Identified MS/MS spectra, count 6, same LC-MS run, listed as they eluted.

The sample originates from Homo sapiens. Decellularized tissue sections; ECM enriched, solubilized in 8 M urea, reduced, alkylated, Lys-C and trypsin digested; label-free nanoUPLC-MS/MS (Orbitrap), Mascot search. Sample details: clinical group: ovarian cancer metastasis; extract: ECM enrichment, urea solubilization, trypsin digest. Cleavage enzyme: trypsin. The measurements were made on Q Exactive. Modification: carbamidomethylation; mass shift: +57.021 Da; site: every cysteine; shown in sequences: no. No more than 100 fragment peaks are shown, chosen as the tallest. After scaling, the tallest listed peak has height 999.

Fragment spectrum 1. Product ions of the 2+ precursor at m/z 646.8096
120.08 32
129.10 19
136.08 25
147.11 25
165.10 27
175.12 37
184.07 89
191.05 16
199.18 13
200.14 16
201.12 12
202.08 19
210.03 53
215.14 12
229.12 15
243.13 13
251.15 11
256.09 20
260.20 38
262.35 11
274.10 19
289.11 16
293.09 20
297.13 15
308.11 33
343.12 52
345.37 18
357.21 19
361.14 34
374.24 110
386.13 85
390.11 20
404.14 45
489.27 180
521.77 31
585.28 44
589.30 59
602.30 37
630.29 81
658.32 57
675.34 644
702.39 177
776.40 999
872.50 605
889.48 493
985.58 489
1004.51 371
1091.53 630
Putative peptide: [Carbamyl]-SASDLTWDNLK
Certainty: 90%
Close rivals: nothing close
PTMs: carbamylation on the N-terminus | Molecular formula: C55H85N15O21 | Monoisotopic mass: 1291.6044 Da
Marked peaks: y6+ = 776.40, y5+ = 675.34, y9+ = 1091.53, y7+ = 889.48, y8+ = 1004.51, y4+ = 489.27, y3+ = 374.24, b2-H2O+ = 184.07, b4-H2O+ = 386.13, y5-NH3+ = 658.32, b4+ = 404.14, y2+ = 260.20, y1+ = 147.11, int(ASD-H2O) = 256.09, y1-H2O+ = 129.10, int(ASD) = 274.10, b2+ = 202.08, y3-NH3+ = 357.21, b3+ = 289.11, int(DL) = 229.12, int(DL-CO) = 201.12, int(LT) = 215.14

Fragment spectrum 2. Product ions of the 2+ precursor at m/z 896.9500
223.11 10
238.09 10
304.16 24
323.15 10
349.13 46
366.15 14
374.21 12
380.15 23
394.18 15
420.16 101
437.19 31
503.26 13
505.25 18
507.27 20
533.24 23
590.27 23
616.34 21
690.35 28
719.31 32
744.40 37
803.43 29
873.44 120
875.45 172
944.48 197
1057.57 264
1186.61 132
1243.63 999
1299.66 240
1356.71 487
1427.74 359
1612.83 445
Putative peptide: [Carbamyl]-HGQALGELAEQLEQAR
Certainty: 90%
Close rivals: nothing close
PTMs: carbamylation on the N-terminus | Molecular formula: C74H121N25O27 | Monoisotopic mass: 1791.8864 Da
Marked peaks: y11+ = 1243.63, y12+ = 1356.71, y15+ = 1612.83, y13+ = 1427.74, y9+ = 1057.57, y8+ = 944.48, y10+ = 1186.61, y7+ = 873.44, b4-NH3+ = 420.16, b3-NH3+ = 349.13, y6+ = 744.40, b7-NH3+ = 719.31, b4+ = 437.19, b6-NH3+ = 590.27, b5-NH3+ = 533.24, y5+ = 616.34, b3+ = 366.15, y4+ = 503.26, y3+ = 374.21, b2+ = 238.09

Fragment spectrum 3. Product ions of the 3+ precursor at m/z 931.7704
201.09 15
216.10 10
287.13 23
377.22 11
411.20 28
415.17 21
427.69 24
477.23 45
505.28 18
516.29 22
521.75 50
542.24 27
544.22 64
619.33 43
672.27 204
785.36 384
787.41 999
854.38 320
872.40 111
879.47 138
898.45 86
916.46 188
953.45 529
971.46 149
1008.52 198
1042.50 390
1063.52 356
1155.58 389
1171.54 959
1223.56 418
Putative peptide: [Carbamyl]-AYHEQLSVAEITNACFEPANQMVK
Certainty: 85%
Close rivals: nothing close
PTMs: carbamylation on the N-terminus | Molecular formula: C120H185N33O40S2 | Monoisotopic mass: 2792.2898 Da
Marked peaks: y7+ = 787.41, b10+ = 1171.54, b8-H2O+ = 953.45, y10+ = 1223.56, b9+ = 1042.50, b6+ = 785.36, y9+ = 1063.52, b7-H2O+ = 854.38, b5+ = 672.27, y8+ = 916.46, b8+ = 971.46, b7+ = 872.40, y8-H2O+ = 898.45, b4+ = 544.22, b9++ = 521.75, b8-H2O++ = 477.23, y5+ = 619.33, int(PANQ) = 411.20, int(PANQM) = 542.24, b7-H2O++ = 427.69, int(TNA) = 287.13, b3+ = 415.17, y4+ = 505.28, int(AE) = 201.09, y3+ = 377.22, int(TN) = 216.10

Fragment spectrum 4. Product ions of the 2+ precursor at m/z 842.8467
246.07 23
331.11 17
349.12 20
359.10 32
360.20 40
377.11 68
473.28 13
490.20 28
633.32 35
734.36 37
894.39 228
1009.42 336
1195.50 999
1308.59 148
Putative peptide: [Carbamyl]-DSMIWDCTCIGAGR
Certainty: 85%
Close rivals: nothing close
PTMs: carbamylation on the N-terminus | Molecular formula: C67H105N21O24S3 | Monoisotopic mass: 1683.6803 Da
Marked peaks: y10+ = 1195.50, y9+ = 1009.42, y8+ = 894.39, y11+ = 1308.59, b3+ = 377.11, y4+ = 360.20, y7+ = 734.36, b3-H2O+ = 359.10, b4+ = 490.20, b2+ = 246.07, a3+ = 349.12, y5+ = 473.28

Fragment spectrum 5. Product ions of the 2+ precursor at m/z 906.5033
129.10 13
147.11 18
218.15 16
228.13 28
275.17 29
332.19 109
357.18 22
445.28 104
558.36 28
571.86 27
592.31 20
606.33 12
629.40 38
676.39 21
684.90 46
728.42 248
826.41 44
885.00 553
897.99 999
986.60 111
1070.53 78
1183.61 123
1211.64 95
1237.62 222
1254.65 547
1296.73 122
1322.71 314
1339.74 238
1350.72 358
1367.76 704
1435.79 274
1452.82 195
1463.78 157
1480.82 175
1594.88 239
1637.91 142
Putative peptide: [Carbamyl]-ALESPERPFLAILGGAK
Certainty: 85%
Close rivals: nothing close
PTMs: carbamylation on the N-terminus | Molecular formula: C82H134N22O24 | Monoisotopic mass: 1810.9941 Da
Marked peaks: prec-NH3++ = 897.99, b11+ = 1254.65, b12-NH3+ = 1350.72, y14++ = 728.42, b11-NH3+ = 1237.62, a13+ = 1452.82, b13+ = 1480.82, b13-NH3+ = 1463.78, b10+ = 1183.61, y10+ = 986.60, y4+ = 332.19, y5+ = 445.28, b9+ = 1070.53, y13++ = 684.90, b7+ = 826.41, y7+ = 629.40, y3+ = 275.17, y6+ = 558.36, b2+ = 228.13, y11++ = 571.86, b3+ = 357.18, y13-NH3++ = 676.39, b10++ = 592.31, y1+ = 147.11, y2+ = 218.15, y1-H2O+ = 129.10

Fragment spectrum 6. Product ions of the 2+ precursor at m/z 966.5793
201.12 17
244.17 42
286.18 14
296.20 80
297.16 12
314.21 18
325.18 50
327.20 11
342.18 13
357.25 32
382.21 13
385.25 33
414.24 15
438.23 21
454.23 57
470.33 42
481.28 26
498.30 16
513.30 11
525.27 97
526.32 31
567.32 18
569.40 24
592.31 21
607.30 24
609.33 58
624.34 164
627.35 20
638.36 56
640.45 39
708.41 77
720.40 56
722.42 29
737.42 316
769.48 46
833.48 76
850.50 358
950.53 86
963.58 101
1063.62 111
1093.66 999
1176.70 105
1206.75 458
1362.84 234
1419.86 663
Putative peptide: VTIAQGGVLPNIQ[Deamidated]AVLLPK
Certainty: 95%
Close rivals: VTIAQGGVLPN[Deamidated]IQAVLLPK, 5%
Positional isomers that this scan does not fully resolve.
PTMs: deamidation on Q13 | Molecular formula: C89H154N22O25 | Monoisotopic mass: 1931.1455 Da
Marked peaks for the leading candidate: y10+ = 1093.66, y14+ = 1419.86, y11+ = 1206.75, y13+ = 1362.84, int(PNIQ[Deamidated]AV) = 624.34, int(PNIQ[Deamidated]A) = 525.27, b3-H2O+ = 296.20, b8-H2O+ = 708.41, b7-H2O+ = 609.33, int(PNIQ[Deamidated]) = 454.23, y7+ = 769.48, y2+ = 244.17, y4+ = 470.33, y6+ = 640.45, b4+ = 385.25, y3+ = 357.25, y5+ = 569.40, b7+ = 627.35, b3+ = 314.21, b2+ = 201.12, int(TIAQ) = 414.24, int(TIA) = 286.18, int(QGGV) = 342.18, b5+ = 513.30, int(GGVL) = 327.20